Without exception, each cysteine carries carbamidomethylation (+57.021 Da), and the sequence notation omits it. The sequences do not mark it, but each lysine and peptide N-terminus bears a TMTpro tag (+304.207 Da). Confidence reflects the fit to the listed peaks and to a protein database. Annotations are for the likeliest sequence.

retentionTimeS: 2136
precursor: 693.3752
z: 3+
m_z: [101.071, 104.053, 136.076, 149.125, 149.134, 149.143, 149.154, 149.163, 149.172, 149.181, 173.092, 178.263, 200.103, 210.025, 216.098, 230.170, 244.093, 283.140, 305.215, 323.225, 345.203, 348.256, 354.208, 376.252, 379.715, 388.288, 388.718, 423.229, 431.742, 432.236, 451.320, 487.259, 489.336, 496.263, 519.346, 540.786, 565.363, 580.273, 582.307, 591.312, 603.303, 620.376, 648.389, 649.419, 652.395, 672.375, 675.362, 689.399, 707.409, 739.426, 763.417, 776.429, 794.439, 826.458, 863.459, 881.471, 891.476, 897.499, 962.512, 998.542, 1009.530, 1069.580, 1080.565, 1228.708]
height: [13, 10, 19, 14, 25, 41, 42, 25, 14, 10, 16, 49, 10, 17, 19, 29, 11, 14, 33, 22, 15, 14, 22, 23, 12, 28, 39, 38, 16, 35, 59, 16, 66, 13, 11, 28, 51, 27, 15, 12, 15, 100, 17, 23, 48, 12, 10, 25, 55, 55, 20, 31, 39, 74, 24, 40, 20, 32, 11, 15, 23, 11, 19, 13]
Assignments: 101.071 -> immonium Q, 104.053 -> immonium M, 173.092 -> int(AT), 200.103 -> int(QA), 216.098 -> int(SQ), 305.215 -> tag ion, 348.256 -> a_1, 376.252 -> b_1, 451.320 -> y_1, 489.336 -> b_2, 565.363 -> y_2, 620.376 -> b_3, 652.395 -> y_3, 689.399 -> b_4-H2O, 707.409 -> b_4, 739.426 -> y_4, 776.429 -> b_5-H2O, 794.439 -> b_5, 826.458 -> y_5, 863.459 -> b_6-H2O, 881.471 -> b_6, 897.499 -> y_6, 998.542 -> y_7, 1009.530 -> b_7, 1069.580 -> y_8, 1080.565 -> b_8
Suggested sequence: ALMSSSQATASSSNK, very strong, 99%
PTMs: only the fixed ones; Elemental formula: C73[13C]14H150N20[15N]4O31S; Calculated monoisotopic mass: 2077.0971 Da; Precursor mass error: +3.2 ppm; Matched intensity: 53%; Bonds covered: 14 of 14; Source protein: Proteasome adapter and scaffold protein ECM29 (Ecpas, Q6PDI5); Position in protein: 627-641; Organism: Mus musculus; Observed mass: 2077.104 Da

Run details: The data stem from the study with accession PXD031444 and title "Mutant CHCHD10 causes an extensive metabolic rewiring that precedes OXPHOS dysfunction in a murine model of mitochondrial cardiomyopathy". Organism of origin: Mus musculus. The sample: material: heart. Enzyme: trypsin. Instrument: Orbitrap Fusion Lumos; fragmentation: HCD.